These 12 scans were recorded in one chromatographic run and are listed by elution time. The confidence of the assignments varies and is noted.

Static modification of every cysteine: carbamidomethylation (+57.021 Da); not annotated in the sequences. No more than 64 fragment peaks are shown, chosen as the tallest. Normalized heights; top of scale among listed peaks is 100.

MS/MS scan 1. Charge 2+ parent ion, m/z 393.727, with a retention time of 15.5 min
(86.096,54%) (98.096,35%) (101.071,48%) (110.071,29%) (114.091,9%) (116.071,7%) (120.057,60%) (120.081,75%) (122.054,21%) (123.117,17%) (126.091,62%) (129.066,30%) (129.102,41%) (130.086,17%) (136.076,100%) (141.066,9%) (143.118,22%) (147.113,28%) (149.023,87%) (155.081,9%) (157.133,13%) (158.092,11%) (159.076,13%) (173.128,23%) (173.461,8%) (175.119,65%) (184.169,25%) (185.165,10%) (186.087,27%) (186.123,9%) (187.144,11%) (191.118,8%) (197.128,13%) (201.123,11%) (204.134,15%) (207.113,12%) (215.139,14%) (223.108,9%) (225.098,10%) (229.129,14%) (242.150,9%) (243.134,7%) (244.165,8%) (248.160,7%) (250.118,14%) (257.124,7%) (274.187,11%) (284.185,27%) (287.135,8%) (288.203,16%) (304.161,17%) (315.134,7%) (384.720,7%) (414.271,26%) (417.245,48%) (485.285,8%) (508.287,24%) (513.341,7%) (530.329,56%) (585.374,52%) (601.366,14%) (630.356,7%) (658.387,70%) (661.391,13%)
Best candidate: GAGALLER, probability 95%
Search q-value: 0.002
Interpreted peaks:
y1+ 175.119
y2+ 304.161
y3+ 417.245
y4+ 530.329
y5+ 601.366
y6+ 658.387
b2+ 129.066
b3+ 186.087
b4+ 257.124
y2-NH3+ 287.135
a2+ 101.071
a3+ 158.092
a4+ 229.129
precursor-H2O++ 384.720
internal GAL 242.150
imm. L/I 86.096

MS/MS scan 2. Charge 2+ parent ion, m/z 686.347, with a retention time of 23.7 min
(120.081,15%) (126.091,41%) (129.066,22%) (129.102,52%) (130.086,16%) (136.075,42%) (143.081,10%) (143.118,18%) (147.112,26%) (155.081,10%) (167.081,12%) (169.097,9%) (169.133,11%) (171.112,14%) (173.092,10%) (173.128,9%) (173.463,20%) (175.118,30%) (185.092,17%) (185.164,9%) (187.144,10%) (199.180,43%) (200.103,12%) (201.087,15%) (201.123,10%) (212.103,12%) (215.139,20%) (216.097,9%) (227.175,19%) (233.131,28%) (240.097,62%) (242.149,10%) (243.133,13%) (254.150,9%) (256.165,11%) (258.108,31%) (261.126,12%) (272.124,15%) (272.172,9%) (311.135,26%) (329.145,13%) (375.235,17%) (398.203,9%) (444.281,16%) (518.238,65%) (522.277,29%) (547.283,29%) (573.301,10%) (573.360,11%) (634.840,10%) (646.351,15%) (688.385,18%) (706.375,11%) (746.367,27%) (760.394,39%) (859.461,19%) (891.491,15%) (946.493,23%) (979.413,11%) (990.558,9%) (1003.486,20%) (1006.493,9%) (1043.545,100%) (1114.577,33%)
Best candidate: AGEAPNEIAKSER, probability 80%
Interpreted peaks:
y1+ 175.118
y8+ 946.493
y9+ 1043.545
y9++ 522.277
y10+ 1114.577
b2+ 129.066
b3+ 258.108
b4+ 329.145
y5-NH3+ 573.301
b3-H2O+ 240.097
b4-H2O+ 311.135

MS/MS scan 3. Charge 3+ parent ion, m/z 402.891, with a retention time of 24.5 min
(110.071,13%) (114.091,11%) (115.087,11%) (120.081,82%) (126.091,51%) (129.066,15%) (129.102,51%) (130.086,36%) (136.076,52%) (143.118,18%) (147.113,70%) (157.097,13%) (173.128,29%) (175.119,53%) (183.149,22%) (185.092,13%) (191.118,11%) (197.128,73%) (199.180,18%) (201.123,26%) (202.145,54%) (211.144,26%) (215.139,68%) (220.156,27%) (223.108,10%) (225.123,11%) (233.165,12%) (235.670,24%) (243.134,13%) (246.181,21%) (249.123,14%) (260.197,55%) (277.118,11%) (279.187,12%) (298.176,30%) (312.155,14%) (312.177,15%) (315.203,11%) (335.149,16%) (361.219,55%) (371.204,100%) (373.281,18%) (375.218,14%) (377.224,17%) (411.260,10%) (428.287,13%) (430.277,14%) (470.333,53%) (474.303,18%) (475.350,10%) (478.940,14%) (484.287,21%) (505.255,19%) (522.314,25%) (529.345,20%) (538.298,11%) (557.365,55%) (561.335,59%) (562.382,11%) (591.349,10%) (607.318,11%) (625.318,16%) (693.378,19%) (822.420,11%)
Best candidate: RVDIPSYEVK isolated at M+1, probability 90%
Interpreted peaks:
y1+ 147.113
y2+ 246.181
y5+ 625.318
b3+ 371.204
b4+ 484.287
y1-H2O+ 129.102
y1-NH3+ 130.086
b2-NH3++ 120.081
internal IPS 298.176
imm. Y 136.076

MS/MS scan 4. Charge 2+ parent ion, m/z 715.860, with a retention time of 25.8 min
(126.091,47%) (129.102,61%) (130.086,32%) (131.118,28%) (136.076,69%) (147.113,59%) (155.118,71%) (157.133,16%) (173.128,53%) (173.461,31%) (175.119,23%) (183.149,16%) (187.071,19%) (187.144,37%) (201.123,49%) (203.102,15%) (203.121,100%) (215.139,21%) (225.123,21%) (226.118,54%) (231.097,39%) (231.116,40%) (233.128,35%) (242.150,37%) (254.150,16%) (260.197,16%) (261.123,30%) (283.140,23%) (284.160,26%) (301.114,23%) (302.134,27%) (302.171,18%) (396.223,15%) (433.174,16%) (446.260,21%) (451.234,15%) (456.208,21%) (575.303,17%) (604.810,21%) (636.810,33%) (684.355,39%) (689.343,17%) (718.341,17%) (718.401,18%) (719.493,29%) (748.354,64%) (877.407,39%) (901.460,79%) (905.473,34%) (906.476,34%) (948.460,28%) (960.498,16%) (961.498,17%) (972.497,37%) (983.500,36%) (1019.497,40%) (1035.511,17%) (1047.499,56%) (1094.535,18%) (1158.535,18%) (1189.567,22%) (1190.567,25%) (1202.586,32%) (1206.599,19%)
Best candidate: not identified
Some peaks fit a peptide that may have been co-isolated: VMTEAPTQELADK [z=2] - y1+ 147.113, b2+ 231.116, y4+ 446.260, y5+ 575.303, y8+ 901.460, y9+ 972.497, y11+ 1202.586

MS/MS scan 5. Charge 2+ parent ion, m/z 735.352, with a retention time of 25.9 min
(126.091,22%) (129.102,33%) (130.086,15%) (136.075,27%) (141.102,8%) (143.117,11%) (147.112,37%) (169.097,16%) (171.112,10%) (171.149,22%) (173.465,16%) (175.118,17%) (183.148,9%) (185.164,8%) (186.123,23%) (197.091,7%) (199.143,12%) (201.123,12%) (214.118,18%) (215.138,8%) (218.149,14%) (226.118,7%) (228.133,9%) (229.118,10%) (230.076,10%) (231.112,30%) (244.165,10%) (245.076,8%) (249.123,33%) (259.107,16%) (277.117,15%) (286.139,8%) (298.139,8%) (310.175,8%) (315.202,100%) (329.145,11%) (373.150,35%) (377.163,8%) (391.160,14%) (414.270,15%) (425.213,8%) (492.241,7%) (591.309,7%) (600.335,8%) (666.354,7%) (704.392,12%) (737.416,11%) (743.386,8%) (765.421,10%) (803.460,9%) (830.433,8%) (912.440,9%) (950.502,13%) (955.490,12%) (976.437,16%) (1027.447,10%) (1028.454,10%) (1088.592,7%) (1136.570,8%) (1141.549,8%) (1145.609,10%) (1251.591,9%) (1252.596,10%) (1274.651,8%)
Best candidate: no reliable match

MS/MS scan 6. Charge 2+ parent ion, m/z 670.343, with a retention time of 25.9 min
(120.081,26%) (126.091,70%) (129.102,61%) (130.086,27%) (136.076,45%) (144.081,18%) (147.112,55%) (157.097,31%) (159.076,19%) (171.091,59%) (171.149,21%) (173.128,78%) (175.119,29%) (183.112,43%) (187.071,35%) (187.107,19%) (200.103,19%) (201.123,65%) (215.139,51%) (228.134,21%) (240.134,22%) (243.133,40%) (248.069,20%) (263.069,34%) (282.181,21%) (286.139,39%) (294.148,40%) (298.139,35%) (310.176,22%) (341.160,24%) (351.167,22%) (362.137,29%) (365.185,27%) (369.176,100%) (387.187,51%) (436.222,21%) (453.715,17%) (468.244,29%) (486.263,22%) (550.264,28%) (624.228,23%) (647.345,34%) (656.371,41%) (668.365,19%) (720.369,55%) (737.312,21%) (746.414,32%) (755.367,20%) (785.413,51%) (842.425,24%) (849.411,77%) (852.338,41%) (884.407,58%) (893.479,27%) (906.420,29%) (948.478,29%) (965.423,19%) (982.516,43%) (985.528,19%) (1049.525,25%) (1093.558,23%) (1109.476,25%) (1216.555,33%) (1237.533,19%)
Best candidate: no reliable match

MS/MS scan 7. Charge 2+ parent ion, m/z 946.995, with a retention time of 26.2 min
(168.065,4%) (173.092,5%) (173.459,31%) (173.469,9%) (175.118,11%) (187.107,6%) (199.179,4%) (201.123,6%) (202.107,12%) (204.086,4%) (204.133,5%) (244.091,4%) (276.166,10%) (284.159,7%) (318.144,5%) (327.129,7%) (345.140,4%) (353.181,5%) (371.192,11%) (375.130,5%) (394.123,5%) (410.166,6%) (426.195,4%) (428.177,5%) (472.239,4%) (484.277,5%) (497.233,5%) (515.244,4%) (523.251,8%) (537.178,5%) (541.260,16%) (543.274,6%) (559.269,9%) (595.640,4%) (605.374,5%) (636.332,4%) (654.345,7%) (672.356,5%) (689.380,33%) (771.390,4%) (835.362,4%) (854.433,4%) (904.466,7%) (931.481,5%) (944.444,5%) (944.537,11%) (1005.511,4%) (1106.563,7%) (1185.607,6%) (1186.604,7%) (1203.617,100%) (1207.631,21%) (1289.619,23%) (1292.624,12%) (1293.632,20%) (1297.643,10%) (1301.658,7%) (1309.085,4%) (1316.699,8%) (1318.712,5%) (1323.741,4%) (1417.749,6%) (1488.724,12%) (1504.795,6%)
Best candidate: LSTSSTLPTTSQPSTGTVK, probability 99%
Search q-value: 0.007
Interpreted peaks:
y7+ 689.380
y9+ 904.466
y10+ 1005.511
y11+ 1106.563
y12+ 1203.617
y13+ 1316.699
y14+ 1417.749
y15+ 1504.795
b2+ 201.123
b13+ 1301.658
y12-H2O+ 1185.607
b3-H2O+ 284.159
b4-H2O+ 371.192
b6-H2O+ 559.269
b7-H2O+ 672.356
b12-H2O+ 1186.604
internal PTTSQ 515.244
internal PSTGTV 543.274

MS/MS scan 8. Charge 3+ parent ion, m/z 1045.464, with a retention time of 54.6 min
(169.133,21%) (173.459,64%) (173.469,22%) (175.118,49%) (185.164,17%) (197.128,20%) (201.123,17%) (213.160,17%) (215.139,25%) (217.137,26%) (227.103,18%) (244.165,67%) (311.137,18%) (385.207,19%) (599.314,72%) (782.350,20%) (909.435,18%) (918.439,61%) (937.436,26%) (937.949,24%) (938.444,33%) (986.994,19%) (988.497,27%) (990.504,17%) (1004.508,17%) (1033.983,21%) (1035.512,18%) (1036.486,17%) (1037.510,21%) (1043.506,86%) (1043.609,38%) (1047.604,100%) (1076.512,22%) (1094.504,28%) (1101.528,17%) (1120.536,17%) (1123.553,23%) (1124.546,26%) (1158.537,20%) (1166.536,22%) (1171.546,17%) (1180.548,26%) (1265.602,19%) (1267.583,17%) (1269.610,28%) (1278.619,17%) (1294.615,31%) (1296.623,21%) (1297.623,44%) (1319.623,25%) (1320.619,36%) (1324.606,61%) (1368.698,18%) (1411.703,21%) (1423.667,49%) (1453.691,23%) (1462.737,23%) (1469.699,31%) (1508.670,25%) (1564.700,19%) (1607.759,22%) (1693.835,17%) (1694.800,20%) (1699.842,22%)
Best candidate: unassigned

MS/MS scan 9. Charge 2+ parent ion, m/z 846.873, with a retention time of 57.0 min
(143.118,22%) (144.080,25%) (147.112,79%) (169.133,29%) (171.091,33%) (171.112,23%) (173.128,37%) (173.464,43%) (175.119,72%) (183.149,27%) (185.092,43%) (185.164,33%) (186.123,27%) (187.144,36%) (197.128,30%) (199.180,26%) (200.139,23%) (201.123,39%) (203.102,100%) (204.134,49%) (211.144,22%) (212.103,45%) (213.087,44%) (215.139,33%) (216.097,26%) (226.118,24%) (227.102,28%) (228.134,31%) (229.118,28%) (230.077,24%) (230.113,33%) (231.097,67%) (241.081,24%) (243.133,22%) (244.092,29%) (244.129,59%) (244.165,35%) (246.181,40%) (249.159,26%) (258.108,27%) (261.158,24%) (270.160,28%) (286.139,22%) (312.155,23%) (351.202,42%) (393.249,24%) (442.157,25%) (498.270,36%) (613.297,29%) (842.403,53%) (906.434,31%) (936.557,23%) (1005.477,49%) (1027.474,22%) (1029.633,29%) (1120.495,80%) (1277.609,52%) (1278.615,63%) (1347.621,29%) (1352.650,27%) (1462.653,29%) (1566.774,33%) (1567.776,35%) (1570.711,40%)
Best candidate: TESGEVDYAQDFFGK, probability 90%
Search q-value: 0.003
Interpreted peaks:
y1+ 147.112
y2+ 204.134
y3+ 351.202
y4+ 498.270
y5+ 613.297
y13+ 1462.653
b2+ 231.097
y2-H2O+ 186.123
b2-H2O+ 213.087
a2+ 203.102
internal GEV 286.139

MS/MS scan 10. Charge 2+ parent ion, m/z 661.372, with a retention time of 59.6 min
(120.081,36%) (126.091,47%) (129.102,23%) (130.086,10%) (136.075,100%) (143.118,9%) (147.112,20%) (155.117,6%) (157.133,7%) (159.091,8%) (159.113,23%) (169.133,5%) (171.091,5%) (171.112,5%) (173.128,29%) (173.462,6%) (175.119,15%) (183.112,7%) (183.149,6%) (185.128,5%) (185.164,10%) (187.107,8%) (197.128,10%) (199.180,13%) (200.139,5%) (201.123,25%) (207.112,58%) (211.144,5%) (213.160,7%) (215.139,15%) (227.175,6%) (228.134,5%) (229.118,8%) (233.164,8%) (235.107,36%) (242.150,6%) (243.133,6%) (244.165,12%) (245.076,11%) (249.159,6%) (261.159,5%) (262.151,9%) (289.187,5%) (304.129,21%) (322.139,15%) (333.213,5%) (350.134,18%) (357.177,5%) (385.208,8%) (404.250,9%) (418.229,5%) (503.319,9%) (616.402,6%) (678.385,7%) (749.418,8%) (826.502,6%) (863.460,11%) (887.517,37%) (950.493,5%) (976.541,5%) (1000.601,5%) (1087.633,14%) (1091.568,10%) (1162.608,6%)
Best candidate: YASIGDVIVASVK, probability 98%
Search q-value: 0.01
Interpreted peaks:
y1+ 147.112
y3+ 333.213
y4+ 404.250
y5+ 503.319
y6+ 616.402
y9+ 887.517
y10+ 1000.601
y11+ 1087.633
b2+ 235.107
b3+ 322.139
y1-H2O+ 129.102
y1-NH3+ 130.086
b3-H2O+ 304.129
a2+ 207.112
internal IGDV 385.208
imm. Y 136.075

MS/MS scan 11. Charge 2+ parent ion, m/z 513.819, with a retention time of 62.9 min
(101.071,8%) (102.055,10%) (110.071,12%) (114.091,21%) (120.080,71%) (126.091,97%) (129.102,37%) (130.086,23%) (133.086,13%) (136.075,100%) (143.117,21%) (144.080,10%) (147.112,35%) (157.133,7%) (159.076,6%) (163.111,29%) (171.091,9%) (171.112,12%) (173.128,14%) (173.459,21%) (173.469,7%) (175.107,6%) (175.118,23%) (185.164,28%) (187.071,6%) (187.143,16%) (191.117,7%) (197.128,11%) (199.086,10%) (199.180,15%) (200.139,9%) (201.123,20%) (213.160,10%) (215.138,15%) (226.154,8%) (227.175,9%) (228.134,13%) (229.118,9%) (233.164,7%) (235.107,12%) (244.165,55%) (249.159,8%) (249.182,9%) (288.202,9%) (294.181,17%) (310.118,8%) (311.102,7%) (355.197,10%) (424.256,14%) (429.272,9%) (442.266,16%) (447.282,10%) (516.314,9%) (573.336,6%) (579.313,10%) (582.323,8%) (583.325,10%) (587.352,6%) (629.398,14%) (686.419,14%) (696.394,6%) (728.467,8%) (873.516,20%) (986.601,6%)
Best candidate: INLGLDILR, probability 90%
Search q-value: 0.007
Interpreted peaks:
y1+ 175.118
y2+ 288.202
y4+ 516.314
y5+ 629.398
y6+ 686.419
b2+ 228.134
a2+ 200.139

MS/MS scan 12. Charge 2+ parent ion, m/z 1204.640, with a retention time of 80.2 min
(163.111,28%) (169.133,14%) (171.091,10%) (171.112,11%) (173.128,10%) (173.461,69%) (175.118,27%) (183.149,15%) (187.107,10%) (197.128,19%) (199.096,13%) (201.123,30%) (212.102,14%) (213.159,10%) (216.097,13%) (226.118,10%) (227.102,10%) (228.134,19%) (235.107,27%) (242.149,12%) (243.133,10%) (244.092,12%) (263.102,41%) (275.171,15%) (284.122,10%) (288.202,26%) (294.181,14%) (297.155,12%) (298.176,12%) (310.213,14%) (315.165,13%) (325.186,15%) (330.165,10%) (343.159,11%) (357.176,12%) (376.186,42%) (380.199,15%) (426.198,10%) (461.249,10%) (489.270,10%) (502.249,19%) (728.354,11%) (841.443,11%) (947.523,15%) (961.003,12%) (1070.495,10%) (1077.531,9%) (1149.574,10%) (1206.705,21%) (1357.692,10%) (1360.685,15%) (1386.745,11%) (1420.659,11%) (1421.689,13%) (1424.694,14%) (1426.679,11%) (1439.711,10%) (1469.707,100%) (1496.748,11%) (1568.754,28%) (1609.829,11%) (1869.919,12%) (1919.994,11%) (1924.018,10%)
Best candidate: DFILPTILGSEDKEILYWAGK, probability 60%
Interpreted peaks:
y3+ 275.171
y4+ 461.249
y17+ 1919.994
b2+ 263.102
b3+ 376.186
b4+ 489.270
y2-NH3+ 187.107
y12-NH3+ 1421.689
a2+ 235.107

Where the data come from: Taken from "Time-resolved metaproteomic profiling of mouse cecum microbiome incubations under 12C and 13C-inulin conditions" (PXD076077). Mouse cecal microbial communities were incubated anaerobically in diluted medium with inulin, either unlabeled or uniformly 13C-labeled, to trace substrate assimilation into proteins by proteomic stable isotope probing. Samples were taken over a 24-hour time course (0–24 h) with biological replicates and analysed by label-free metaproteomics. Cecal microbial cells incubated anaerobically at 37 °C in 10-fold diluted Gifu medium with 4 g/l inulin or U-13C-inulin; proteins trypsin-digested; label-free DDA LC-MS/MS on Orbitrap Fusion. enzyme=trypsin. Measured on Orbitrap Fusion (HCD).